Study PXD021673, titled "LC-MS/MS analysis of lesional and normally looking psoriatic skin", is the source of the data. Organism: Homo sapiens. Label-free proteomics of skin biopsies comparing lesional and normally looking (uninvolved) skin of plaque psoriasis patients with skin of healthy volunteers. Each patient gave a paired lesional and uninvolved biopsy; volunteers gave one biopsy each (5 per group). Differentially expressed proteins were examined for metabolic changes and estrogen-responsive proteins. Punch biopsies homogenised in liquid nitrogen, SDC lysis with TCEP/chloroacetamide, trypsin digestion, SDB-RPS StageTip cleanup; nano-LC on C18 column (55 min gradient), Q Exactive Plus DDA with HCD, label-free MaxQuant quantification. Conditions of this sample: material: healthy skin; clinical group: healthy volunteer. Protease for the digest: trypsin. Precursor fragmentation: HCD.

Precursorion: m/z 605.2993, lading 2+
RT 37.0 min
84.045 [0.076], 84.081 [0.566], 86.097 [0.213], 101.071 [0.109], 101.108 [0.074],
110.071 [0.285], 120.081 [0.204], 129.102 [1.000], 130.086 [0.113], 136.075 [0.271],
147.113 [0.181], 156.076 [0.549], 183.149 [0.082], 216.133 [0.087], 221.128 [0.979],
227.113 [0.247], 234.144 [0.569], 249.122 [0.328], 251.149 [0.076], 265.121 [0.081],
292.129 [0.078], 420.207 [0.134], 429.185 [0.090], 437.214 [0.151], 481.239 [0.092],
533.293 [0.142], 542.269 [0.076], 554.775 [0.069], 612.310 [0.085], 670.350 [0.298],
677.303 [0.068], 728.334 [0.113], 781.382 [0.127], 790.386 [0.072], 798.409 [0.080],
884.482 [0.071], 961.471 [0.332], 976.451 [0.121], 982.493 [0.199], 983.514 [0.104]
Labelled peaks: y1 147.113 | y2 234.144 | y4 420.207 | y5 533.293 | y6 670.350 | y7 798.409 | y8 961.471 | y8++ 481.239 | y9++ 554.775 | b2 249.122 | b5 677.303 | b6 790.386 | b8 976.451 | y1-H2O 129.102 | y1-NH3 130.086 | y2-H2O 216.133 | y7-NH3 781.382 | a2 221.128 | internal HL 251.149 | internal YQ 292.129 | internal YQH 429.185 | internal HLAD 437.214 | internal YQHL 542.269 | imm(Q-NH3) 84.045 | imm(K-NH3) 84.081 | imm(L/I) 86.097 | imm(Q) 101.071 | imm(K) 101.108 | imm(H) 110.071 | imm(F) 120.081 | imm(Y) 136.075
Peptide call: TFYQHLADSK (prob. 99%)
Chemical formula: C55H80N14O17; Matched intensity: 82%; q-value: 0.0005; Protein: Antithrombin-III (SERPINC1, P01008); Organism: Homo sapiens